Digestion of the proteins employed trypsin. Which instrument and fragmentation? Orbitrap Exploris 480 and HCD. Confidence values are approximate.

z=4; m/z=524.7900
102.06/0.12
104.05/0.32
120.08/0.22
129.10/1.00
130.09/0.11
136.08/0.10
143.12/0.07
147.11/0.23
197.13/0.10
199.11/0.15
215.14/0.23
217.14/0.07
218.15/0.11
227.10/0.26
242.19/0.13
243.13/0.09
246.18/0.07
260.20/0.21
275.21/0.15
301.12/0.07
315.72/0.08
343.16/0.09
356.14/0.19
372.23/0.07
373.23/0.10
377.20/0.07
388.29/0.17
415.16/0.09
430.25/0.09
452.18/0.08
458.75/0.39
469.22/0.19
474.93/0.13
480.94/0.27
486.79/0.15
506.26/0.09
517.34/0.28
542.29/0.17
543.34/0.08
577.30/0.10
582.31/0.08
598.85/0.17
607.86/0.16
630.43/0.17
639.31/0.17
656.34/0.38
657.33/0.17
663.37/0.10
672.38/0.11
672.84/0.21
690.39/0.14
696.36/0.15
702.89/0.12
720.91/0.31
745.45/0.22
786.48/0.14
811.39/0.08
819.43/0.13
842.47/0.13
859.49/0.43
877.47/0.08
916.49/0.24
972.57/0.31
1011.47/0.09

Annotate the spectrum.
147.11 y1 +K; 275.21 y2 +K; 388.29 y3 +I; 517.34 y4 +E; 630.43 y5 +L; 315.72 y5^2; 745.45 y6 +D; 373.23 y6^2; 859.49 y7 +N; 430.25 y7^2; 972.57 y8 +L; 486.79 y8^2; 543.34 y9^2 +I; 607.86 y10^2 +E; 672.38 y11^2 +E; 720.91 y12^2 +P; 480.94 y12^3; 242.19 b2 +LK; 542.29 b5 +NGE; 656.34 b6 +N; 377.20 b7^2 +P; 1011.47 b9 +EE; 129.10 y1-H2O; 130.09 y1-NH3; 842.47 y7-NH3; 598.85 y10-H2O^2; 663.37 y11-H2O^2; 639.31 b6-NH3; 199.11 PE-CO internal; 215.14 EI-CO internal; 227.10 PE internal; 243.13 EI internal; 301.12 NGE internal; 343.16 LND internal; 356.14 PEE internal; 415.16 NGEN internal; 582.31 PEEIL internal; 696.36 PEEILN internal; 102.06 immonium E

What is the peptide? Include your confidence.
LKNGENPEEILNDLEIKK
Conf.: almost certain, 99%

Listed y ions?
y1, y2, y3, y4, y5, y6, y7, y8, y9, y10, y11 and y12.